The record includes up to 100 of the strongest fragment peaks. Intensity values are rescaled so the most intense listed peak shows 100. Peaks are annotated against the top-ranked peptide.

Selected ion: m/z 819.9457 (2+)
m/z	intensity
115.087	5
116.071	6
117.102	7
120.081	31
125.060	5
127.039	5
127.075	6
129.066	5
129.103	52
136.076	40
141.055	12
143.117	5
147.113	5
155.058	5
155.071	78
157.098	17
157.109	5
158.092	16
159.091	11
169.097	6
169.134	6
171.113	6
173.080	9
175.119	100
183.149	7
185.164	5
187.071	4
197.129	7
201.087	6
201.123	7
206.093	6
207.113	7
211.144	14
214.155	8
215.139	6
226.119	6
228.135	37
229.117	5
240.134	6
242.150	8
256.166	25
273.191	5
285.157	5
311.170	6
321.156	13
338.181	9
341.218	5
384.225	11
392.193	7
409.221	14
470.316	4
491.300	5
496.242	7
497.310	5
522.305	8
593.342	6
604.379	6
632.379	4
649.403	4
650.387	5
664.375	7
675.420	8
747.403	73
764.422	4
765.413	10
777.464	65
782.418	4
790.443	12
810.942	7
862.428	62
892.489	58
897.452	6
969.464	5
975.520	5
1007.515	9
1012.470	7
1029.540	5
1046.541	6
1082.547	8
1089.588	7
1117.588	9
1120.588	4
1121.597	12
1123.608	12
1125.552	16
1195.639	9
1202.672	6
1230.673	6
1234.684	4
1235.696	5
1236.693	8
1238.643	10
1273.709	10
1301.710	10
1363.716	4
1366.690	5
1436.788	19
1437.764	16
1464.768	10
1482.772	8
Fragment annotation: none made
Likeliest peptide: no confident match

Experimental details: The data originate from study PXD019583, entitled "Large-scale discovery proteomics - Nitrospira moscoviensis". The analysed material came from Nitrospira moscoviensis. The proteins had been digested by trypsin. The mass spectrometer was Q Exactive.